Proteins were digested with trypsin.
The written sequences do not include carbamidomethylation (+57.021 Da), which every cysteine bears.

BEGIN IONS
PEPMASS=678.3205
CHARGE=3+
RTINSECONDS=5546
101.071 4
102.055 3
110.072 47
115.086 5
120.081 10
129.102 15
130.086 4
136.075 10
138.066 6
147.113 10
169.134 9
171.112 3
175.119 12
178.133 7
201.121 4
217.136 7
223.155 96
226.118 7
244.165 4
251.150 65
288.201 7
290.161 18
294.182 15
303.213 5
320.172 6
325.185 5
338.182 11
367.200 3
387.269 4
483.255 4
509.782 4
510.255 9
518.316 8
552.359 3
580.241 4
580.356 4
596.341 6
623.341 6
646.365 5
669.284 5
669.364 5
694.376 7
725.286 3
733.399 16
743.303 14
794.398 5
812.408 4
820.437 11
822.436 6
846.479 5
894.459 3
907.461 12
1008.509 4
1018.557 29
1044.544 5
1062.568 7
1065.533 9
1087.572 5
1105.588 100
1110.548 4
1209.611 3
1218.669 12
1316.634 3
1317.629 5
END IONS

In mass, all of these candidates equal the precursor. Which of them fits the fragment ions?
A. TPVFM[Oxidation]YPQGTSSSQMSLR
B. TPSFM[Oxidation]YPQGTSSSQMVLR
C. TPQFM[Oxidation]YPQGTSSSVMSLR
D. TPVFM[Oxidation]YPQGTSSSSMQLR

B; TPSFM[Oxidation]YPQGTSSSQMVLR.

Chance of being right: 99%
Peak assignments: [(101.071, "imm(Q)"), (120.081, "imm(F)"), (136.075, "imm(Y)"), (171.112, "a2+"), (175.119, "y1+"), (288.201, "y2+"), (367.200, "y6++"), (387.269, "y3+"), (518.316, "y4+"), (580.241, "b5+"), (646.365, "y5+"), (725.286, "b6-H2O+"), (733.399, "y6+"), (743.303, "b6+"), (820.437, "y7+"), (907.461, "y8+"), (1008.509, "y9+"), (1065.533, "y10+")]
Probable second peptide in the scan: HISPVQALSEFK, 2+, precursor 678.37. Ions: y1+ 147.113, b2+ 251.150, y2+ 294.182, b3+ 338.182, y4+ 510.255, y5+ 623.341, y6+ 694.376, y7+ 822.436, b8+ 846.479, y9+ 1018.557, y10+ 1105.588, y11+ 1218.669